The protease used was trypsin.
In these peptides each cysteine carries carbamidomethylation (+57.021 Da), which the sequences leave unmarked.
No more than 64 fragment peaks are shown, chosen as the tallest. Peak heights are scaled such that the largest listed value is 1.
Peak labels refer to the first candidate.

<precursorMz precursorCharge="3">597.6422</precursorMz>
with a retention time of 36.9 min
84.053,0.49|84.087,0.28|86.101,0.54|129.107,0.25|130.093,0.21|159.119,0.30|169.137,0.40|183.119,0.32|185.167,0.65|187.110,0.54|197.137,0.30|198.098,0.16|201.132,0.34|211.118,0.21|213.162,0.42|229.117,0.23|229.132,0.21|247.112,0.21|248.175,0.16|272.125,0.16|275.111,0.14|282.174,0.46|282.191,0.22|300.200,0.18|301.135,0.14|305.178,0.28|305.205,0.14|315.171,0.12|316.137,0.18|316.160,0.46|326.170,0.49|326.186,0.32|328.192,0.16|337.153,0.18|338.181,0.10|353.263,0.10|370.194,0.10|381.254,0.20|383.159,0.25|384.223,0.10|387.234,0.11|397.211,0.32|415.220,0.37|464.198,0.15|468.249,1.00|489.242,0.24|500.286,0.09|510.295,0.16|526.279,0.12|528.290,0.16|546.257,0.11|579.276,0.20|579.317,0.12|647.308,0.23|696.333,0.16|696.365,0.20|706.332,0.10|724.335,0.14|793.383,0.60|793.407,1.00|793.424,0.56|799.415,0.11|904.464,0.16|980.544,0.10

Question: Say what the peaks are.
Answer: 129.11 y1-H2O, 185.17 a2, 213.16 b2, 272.13 int. VGD, 282.17 b3-H2O, 300.20 b3, 305.18 y3, 326.17 int. PVE, 328.19 int. VEV, 381.25 b4-H2O, 397.21 y7^2, 415.22 int. SVEV, 468.25 y4, 489.24 int. PVEY, 510.30 b5-H2O, 528.29 b5, 546.26 int. PVEYG, 579.28 y5-H2O, 647.31 int. PVEYGT, 696.37 y6, 793.41 y7, 799.42 b8, 904.46 y8-NH3, 980.54 b10-H2O

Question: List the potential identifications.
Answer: VISVEVGDAQPVEYGTK
Assignment confidence: 99%

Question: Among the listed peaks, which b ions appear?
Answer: b2, b3, b5 and b8.

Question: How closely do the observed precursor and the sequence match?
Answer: Theoretical m/z 597.6439; mass error -2.8 ppm.

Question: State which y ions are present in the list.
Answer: y3, y4, y6 and y7.

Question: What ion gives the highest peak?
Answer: mz=793.407; ion=y7; description=the last 7 residues (PVEYGTK), charge 1+